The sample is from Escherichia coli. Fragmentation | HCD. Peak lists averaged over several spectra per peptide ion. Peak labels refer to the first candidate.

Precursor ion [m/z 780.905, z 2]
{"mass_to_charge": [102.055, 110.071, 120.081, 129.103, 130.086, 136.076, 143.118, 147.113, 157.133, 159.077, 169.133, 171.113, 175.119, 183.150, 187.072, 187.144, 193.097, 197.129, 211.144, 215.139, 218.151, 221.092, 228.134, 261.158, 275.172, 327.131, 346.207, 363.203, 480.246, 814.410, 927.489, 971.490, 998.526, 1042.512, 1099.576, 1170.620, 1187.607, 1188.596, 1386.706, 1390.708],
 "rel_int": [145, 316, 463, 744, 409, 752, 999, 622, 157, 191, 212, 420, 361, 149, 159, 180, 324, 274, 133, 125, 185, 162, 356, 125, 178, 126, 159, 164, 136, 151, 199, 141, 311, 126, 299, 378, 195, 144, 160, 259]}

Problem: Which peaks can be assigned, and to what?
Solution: 147.113: y1+ +K; 218.151: y2+ +A; 275.172: y3+ +G; 346.207: y4+ +A; 814.410: y8+; 927.489: y9+ +L; 998.526: y10+ +A; 1099.576: y11+ +T; 1170.620: y12+ +A; 1390.708: y14+ +GY; 171.113: b2+ +GI; 228.134: b3+ +G; 129.103: y1-H2O+; 130.086: y1-NH3+; 143.118: a2+; 193.097: GY-CO internal; 221.092: GY internal; 120.081: imm F; 136.076: imm Y

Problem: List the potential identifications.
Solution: GIGYATALAFVEAGAK and a sodium ion in place of a proton (+21.982 Da), position not fixed by the fragments (0.99)